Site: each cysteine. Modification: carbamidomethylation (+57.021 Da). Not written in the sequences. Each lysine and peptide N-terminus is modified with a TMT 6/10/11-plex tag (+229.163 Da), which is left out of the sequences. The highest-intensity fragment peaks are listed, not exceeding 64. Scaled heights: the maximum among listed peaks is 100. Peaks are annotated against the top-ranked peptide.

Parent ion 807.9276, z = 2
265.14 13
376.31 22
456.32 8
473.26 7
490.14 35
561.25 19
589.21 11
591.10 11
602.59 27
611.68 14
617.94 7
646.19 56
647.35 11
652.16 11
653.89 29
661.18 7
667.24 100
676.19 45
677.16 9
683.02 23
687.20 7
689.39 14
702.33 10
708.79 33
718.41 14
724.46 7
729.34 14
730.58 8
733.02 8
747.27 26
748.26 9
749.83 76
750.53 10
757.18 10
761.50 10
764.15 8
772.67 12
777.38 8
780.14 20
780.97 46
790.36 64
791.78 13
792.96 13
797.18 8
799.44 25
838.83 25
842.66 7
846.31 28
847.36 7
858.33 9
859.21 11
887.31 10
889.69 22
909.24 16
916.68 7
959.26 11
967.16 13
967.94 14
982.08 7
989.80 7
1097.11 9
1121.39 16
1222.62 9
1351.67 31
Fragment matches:
265.14,y2
456.32,b2
729.34,b5
757.18,y6
858.33,b6
Candidate peptides:
1. LISSVEDFTEFV - 0.90
PTMs: only the fixed ones; Theoretical neutral mass: 1613.8391 Da; Error: +0.9 ppm; Matched intensity: 5%; Bond coverage: 4 of 11; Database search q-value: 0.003; Protein's organism: Homo sapiens; Residues whose order the peaks leave open: L1-I2, S3-V5, D7-E10, F11-V12

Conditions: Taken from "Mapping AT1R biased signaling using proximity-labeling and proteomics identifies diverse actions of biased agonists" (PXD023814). The sample analysed here came from Homo sapiens. Sample details: material: cells (streptavidin-enriched proximity-labeled proteins); genotype: doxycycline-inducible AT1R-APEX overexpression; extract: biotin-streptavidin enrichment; method: TMT multiplexed labeling, Orbitrap. Digestion of the proteins employed trypsin. Peptides were fragmented with CID. Fragments were measured at unit resolution, so match them within 0.5 m/z.